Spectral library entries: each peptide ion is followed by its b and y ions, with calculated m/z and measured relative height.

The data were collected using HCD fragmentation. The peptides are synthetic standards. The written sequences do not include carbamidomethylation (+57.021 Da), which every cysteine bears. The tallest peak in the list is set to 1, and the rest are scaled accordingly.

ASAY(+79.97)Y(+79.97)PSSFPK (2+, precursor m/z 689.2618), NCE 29
147.11 / 0.060 (y1+) | 159.08 / 0.110 (b2+)
230.11 / 0.020 (b3+) | 244.17 / 0.400 (y2+)
391.23 / 0.120 (y3+) | 473.14 / 0.120 (b4+)
478.27 / 0.070 (y4+) | 565.30 / 0.030 (y5+)
574.71 / 0.330 (y8++) | 610.23 / 1.000 (y9++)
653.74 / 0.320 (y10++) | 662.35 / 0.710 (y6+)
716.17 / 0.080 (b5+) | 905.38 / 0.300 (y7+)
1148.41 / 0.420 (y8+) | 1219.45 / 0.140 (y9+)

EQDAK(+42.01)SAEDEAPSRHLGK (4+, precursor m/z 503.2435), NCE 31
147.11 / 0.070 (y1+) | 204.13 / 0.200 (y2+)
258.11 / 0.100 (b2+) | 307.64 / 0.080 (b5++)
317.22 / 0.110 (y3+) | 351.16 / 0.040 (b6++)
373.14 / 0.040 (b3+) | 397.74 / 0.400 (y7++)
433.25 / 0.310 (y8++) | 444.17 / 0.080 (b4+)
454.28 / 0.040 (y4+) | 497.78 / 0.280 (y9++)
522.93 / 0.060 (y14+++) | 555.29 / 0.720 (y10++)
614.28 / 0.090 (b5+) | 619.81 / 1.000 (y11++)
655.33 / 0.460 (y12++) | 697.41 / 0.040 (y6+)
698.84 / 0.690 (y13++) | 701.31 / 0.050 (b6+)
783.90 / 0.050 (y14++) | 794.46 / 0.520 (y7+)
865.50 / 0.130 (y8+) | 994.54 / 0.020 (y9+)
1109.57 / 0.020 (y10+)

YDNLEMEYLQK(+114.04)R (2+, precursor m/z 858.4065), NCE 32
175.12 / 0.230 (y1+) | 279.10 / 0.330 (b2+)
393.14 / 0.470 (b3+) | 417.26 / 0.150 (y2+)
506.22 / 0.120 (b4+) | 545.32 / 0.250 (y3+)
658.40 / 0.350 (y4+) | 821.46 / 0.590 (y5+)
950.51 / 0.640 (y6+) | 1081.55 / 0.990 (y7+)
1210.59 / 1.000 (y8+) | 1323.67 / 0.180 (y9+)

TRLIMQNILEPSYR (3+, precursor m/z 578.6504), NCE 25
175.12 / 0.030 (y1+) | 258.16 / 0.010 (b2+)
261.64 / 0.130 (y4++) | 338.18 / 0.020 (y2+)
371.24 / 0.010 (b3+) | 372.22 / 0.060 (b6++)
382.70 / 0.020 (y6++) | 425.21 / 0.030 (y3+)
429.24 / 0.300 (b7++) | 484.32 / 0.130 (b4+)
485.78 / 0.240 (b8++) | 522.27 / 0.720 (y4+)
542.32 / 0.020 (b9++) | 606.84 / 0.010 (b10++)
615.36 / 0.130 (b5+) | 651.31 / 0.450 (y5+)
743.42 / 0.140 (b6+) | 764.39 / 1.000 (y6+)
857.47 / 0.590 (b7+) | 877.48 / 0.060 (y7+)
970.55 / 0.220 (b8+) | 991.52 / 0.050 (y8+)
1083.63 / 0.040 (b9+) | 1212.68 / 0.030 (b10+)

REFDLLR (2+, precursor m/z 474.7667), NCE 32
175.12 / 0.780 (y1+) | 286.15 / 0.030 (b2+)
288.20 / 0.040 (y2+) | 401.29 / 0.760 (y3+)
433.22 / 0.040 (b3+) | 516.31 / 0.070 (y4+)
548.25 / 1.000 (b4+) | 661.33 / 0.570 (b5+)
663.38 / 0.200 (y5+) | 774.41 / 0.390 (b6+)
792.43 / 0.280 (y6+)

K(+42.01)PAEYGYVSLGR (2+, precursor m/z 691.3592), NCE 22
232.14 / 0.100 (y2+) | 268.17 / 0.610 (b2+)
339.20 / 0.410 (b3+) | 432.26 / 0.400 (y4+)
468.25 / 0.720 (b4+) | 531.32 / 0.240 (y5+)
606.31 / 0.980 (y11++) | 631.31 / 0.520 (b5+)
751.41 / 0.710 (y7+) | 914.47 / 0.970 (y8+)
950.46 / 0.130 (b8+) | 1043.52 / 0.490 (y9+)
1114.55 / 1.000 (y10+) | 1211.61 / 0.700 (y11+)

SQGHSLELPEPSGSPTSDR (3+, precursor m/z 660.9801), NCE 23
288.14 / 0.020 (y5++) | 426.71 / 0.060 (b8++)
452.21 / 1.000 (y9++) | 475.24 / 0.130 (b9++)
539.76 / 0.220 (b10++) | 565.26 / 0.350 (y11++)
575.28 / 0.110 (y5+) | 588.29 / 0.030 (b11++)
610.29 / 0.020 (b6+) | 621.80 / 0.040 (y12++)
631.80 / 0.030 (b12++) | 662.31 / 0.030 (y6+)
703.83 / 0.040 (b14++) | 719.33 / 0.080 (y7+)
739.34 / 0.090 (b7+) | 806.36 / 0.060 (y8+)
852.42 / 0.510 (b8+) | 903.42 / 0.480 (y9+)
1032.46 / 0.040 (y10+) | 1078.52 / 0.340 (b10+)
1129.51 / 0.030 (y11+)

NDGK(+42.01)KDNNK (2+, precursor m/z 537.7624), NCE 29
147.11 / 0.220 (y1+) | 230.08 / 0.290 (b2+)
261.16 / 0.110 (y2+) | 287.10 / 0.030 (b3+)
375.20 / 0.240 (y3+) | 394.72 / 0.050 (y6++)
423.23 / 1.000 (y7++) | 457.20 / 0.150 (b4+)
480.74 / 0.550 (y8++) | 490.23 / 0.270 (y4+)
585.30 / 0.020 (b5+) | 618.32 / 0.310 (y5+)
700.33 / 0.230 (b6+) | 788.43 / 0.090 (y6+)
814.37 / 0.070 (b7+) | 845.45 / 0.300 (y7+)
928.41 / 0.100 (b8+) | 960.47 / 0.070 (y8+)

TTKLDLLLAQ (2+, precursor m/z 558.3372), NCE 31
147.08 / 1.000 (y1+) | 203.10 / 0.020 (b2+)
218.11 / 0.830 (y2+) | 331.20 / 0.110 (y3+)
393.24 / 0.050 (b7++) | 444.28 / 0.090 (y4+)
449.78 / 0.030 (b8++) | 557.37 / 0.030 (y5+)
559.31 / 0.230 (b5+) | 672.39 / 0.280 (y6+)
785.48 / 0.580 (y7+) | 898.56 / 0.240 (b8+)
913.57 / 0.030 (y8+) | 969.60 / 0.130 (b9+)

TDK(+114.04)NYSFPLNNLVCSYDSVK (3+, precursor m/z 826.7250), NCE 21
147.11 / 0.050 (y1+) | 217.08 / 0.020 (b2+)
333.21 / 0.050 (y3+) | 429.69 / 0.050 (y7++)
448.24 / 0.040 (y4+) | 459.22 / 0.050 (b3+)
479.22 / 0.100 (y8++) | 534.24 / 0.070 (b8++)
535.76 / 0.030 (y9++) | 573.26 / 0.040 (b4+)
590.79 / 0.030 (b9++) | 592.78 / 0.040 (y10++)
611.30 / 0.050 (y5+) | 647.81 / 0.080 (b10++)
649.81 / 0.070 (y11++) | 698.34 / 0.180 (y6+)
704.83 / 0.290 (b11++) | 736.33 / 0.110 (b5+)
754.87 / 1.000 (y13++) | 761.37 / 0.560 (b12++)
810.90 / 0.130 (b13++) | 823.36 / 0.130 (b6+)
828.41 / 0.180 (y14++) | 858.37 / 0.950 (y7+)
871.92 / 0.060 (y15++) | 890.92 / 0.040 (b14++)
957.43 / 0.960 (y8+) | 970.43 / 0.590 (b7+)
1010.48 / 0.020 (y17++) | 1067.48 / 0.020 (b8+)
1070.52 / 0.170 (y9+) | 1131.55 / 0.050 (y18++)
1180.56 / 0.140 (b9+) | 1184.56 / 0.160 (y10+)
1294.61 / 0.050 (b10+) | 1298.60 / 0.150 (y11+)
1408.65 / 0.060 (b11+) | 1411.69 / 0.020 (y12+)
1508.74 / 0.070 (y13+) | 1521.73 / 0.030 (b12+)

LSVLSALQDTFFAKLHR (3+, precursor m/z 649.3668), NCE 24
175.12 / 0.020 (y1+) | 201.12 / 0.140 (b2+)
300.19 / 0.150 (b3+) | 413.28 / 0.090 (b4+)
425.26 / 0.010 (y3+) | 500.31 / 0.020 (b5+)
510.29 / 0.010 (y8++) | 567.81 / 0.040 (y9++)
571.34 / 0.030 (b6+) | 631.84 / 0.120 (y10++)
688.38 / 0.220 (y11++) | 723.90 / 0.270 (y12++)
767.41 / 1.000 (y13++) | 823.95 / 0.660 (y14++)
873.49 / 0.330 (y15++) | 917.00 / 0.230 (y16++)

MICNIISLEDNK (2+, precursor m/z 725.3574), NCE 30
147.11 / 0.120 (y1+) | 245.13 / 0.280 (b2+)
261.16 / 0.240 (y2+) | 376.18 / 0.210 (y3+)
405.16 / 0.210 (b3+) | 505.23 / 0.230 (y4+)
519.21 / 0.200 (b4+) | 603.30 / 0.030 (y10++)
618.31 / 0.240 (y5+) | 632.29 / 0.230 (b5+)
705.34 / 0.810 (y6+) | 745.37 / 0.020 (b6+)
818.43 / 1.000 (y7+) | 931.51 / 0.240 (y8+)
1045.55 / 0.340 (y9+) | 1189.56 / 0.020 (b10+)
1205.58 / 0.540 (y10+) | 1318.67 / 0.030 (y11+)